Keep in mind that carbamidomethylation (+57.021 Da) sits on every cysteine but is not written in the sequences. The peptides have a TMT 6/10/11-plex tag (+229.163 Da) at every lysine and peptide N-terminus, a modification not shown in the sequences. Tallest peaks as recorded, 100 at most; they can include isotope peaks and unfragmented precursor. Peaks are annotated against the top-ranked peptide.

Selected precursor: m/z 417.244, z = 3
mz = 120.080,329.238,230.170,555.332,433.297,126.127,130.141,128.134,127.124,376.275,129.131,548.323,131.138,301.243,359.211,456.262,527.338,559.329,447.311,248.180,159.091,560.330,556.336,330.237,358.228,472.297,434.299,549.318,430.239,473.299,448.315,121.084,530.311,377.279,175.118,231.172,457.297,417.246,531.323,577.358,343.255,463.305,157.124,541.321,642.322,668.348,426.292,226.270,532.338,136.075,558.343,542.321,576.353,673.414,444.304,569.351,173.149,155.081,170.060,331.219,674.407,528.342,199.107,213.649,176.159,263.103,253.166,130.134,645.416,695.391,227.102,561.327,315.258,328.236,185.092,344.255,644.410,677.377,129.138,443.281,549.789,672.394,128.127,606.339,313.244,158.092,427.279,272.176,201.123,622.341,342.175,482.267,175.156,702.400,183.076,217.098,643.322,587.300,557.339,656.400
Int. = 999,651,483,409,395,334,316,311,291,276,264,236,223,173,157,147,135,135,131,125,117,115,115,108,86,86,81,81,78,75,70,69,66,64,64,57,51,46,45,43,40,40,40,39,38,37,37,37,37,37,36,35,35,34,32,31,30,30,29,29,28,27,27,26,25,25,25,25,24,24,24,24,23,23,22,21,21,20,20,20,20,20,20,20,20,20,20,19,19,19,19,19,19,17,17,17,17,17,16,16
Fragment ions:
mz,ion
376.275,y1 +K
433.297,y2 +G
548.323,y3 +D
695.391,y4 +F
329.238,b1 +V
426.292,b2 +P
555.332,b3 +E
702.400,b4 +F
530.311,y3-H2O
677.377,y4-H2O
301.243,a1
527.338,a3
674.407,a4
417.246,p(3+)
199.107,int PE-CO
227.102,int PE
263.103,int FD
120.080,immonium F
230.170,whole tag
126.127,tag reporter
127.124,tag reporter
128.127,tag reporter
128.134,tag reporter
129.131,tag reporter
129.138,tag reporter
130.134,tag reporter
130.141,tag reporter
131.138,tag reporter
121.084,immonium F 13C
231.172,whole tag 13C
330.237,b1 13C
377.279,y1 13C
434.299,y2 13C
528.342,a3 13C
556.336,b3 13C
557.339,b3 13C2
Ranked matches:
1. VPEFDGK [0.99]
Formula: C52[13C]8H94N10[15N]2O16 | Calculated mass: 1248.7120 Da | Bond coverage: 6 of 6 | Precursor neutral mass: 1248.710 Da | Order not shown by the fragments: none

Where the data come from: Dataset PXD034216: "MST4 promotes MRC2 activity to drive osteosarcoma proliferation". Sample source (organism): Homo sapiens. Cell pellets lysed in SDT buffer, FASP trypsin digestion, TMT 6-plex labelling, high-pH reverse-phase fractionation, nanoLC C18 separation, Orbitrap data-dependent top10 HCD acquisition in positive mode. Recorded for this sample: strain: SaOS-2; material: osteosarcoma cells; tmt mix: MST4 overexpression and empty vector control, three replicates each. The protease used was trypsin. These are HCD spectra acquired on Orbitrap Fusion.